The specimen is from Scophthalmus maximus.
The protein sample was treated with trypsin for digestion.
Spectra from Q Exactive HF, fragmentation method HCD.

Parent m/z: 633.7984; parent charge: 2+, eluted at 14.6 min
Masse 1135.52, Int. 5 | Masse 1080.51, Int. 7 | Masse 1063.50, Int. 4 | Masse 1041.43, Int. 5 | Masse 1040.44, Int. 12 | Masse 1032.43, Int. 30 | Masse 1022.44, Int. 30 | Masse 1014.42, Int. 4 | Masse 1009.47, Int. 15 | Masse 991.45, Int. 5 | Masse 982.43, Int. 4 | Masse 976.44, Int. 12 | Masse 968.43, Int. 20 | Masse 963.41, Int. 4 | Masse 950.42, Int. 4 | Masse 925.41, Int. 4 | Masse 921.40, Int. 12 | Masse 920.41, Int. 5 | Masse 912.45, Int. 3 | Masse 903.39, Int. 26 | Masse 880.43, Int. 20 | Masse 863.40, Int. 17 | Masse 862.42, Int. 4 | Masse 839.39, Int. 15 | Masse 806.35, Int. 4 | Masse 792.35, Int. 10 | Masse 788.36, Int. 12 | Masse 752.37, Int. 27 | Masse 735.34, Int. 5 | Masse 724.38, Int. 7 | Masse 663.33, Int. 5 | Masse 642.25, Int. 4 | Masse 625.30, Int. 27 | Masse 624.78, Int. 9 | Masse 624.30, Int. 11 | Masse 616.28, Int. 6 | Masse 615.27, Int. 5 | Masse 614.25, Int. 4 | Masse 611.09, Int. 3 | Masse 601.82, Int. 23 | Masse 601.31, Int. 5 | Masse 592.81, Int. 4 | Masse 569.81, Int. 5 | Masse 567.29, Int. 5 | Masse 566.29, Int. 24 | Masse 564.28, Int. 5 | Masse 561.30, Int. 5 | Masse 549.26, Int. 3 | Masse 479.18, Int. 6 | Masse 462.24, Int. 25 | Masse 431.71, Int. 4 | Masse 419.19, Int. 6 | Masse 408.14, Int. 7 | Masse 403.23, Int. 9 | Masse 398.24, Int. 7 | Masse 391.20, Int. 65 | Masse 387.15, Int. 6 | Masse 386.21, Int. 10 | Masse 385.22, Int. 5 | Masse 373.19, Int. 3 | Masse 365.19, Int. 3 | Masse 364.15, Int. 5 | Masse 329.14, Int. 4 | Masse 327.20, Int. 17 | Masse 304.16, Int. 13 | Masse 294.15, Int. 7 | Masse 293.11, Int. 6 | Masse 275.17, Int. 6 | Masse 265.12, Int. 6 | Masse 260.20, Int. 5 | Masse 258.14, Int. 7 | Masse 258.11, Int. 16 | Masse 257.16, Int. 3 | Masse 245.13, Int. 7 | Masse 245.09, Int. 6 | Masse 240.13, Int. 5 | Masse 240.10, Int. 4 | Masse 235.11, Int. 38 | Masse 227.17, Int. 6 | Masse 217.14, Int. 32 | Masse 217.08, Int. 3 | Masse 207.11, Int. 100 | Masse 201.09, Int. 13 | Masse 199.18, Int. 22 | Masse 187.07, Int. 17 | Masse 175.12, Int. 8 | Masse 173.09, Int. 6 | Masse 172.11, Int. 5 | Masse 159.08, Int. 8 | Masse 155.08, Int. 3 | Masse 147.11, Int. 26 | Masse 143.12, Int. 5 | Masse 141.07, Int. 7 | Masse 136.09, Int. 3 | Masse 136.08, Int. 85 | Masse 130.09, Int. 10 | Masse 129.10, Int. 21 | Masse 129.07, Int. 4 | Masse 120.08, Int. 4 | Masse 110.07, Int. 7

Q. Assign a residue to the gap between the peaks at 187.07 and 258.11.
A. The observed gap, 71.04, agrees with the residue mass of alanine (A), 71.04.

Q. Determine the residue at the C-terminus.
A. Residue: lysine (K).

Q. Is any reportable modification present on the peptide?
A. None.

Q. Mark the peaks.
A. 147.11 [y1 +K] | 275.17 [y2 +Q] | 403.23 [y3 +Q] | 566.29 [y4 +Y] | 752.37 [y5 +W] | 880.43 [y6 +Q] | 1009.47 [y7 +E] | 1080.51 [y8 +A] | 187.07 [b2 +AD] | 258.11 [b3 +A] | 387.15 [b4 +E] | 129.10 [y1-H2O] | 130.09 [y1-NH3] | 257.16 [y2-H2O] | 258.14 [y2-NH3] | 385.22 [y3-H2O] | 386.21 [y3-NH3] | 863.40 [y6-NH3] | 240.10 [b3-H2O] | 159.08 [a2] | 624.78 [parent-H2O(2+)] | 329.14 [int AEQ] | 136.08 [imm. Y]

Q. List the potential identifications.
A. ADAEQWYQQK
Estimated confidence: 90%

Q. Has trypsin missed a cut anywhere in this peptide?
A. No, none.

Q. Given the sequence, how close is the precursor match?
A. m/z (calc) = 633.7911; error = +11.5 ppm.

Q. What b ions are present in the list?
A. b2, b3 and b4.